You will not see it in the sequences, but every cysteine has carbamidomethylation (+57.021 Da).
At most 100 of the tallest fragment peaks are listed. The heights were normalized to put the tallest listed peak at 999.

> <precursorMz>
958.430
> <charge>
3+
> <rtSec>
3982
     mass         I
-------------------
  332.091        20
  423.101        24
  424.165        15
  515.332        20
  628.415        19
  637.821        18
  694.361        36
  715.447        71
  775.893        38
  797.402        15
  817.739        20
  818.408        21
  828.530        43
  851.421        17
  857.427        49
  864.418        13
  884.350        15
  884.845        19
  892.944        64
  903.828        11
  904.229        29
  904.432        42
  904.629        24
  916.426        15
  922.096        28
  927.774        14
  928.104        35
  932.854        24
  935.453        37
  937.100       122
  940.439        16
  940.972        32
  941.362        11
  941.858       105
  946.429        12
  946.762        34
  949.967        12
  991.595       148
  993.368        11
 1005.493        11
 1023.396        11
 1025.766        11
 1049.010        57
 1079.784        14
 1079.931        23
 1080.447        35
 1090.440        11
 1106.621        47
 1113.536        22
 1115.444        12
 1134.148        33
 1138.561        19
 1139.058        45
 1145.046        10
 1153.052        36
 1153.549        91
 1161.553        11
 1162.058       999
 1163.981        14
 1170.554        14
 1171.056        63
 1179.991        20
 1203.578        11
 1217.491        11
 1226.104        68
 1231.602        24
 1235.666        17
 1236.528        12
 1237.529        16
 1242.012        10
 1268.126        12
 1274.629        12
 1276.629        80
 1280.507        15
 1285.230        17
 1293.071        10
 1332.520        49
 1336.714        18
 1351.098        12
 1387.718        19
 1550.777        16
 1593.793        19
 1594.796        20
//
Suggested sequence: not identified
Neutral mass: 2872.268 Da

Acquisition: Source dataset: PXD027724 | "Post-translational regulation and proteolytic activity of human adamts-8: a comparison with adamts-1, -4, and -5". This one is from Homo sapiens. Recorded for this sample: material: recombinant osteopontin in vitro digest; treatment: ADAMTS8 digestion. The protease here was trypsin. The fragmentation method was CID, and the measurements were made on Orbitrap Fusion Lumos.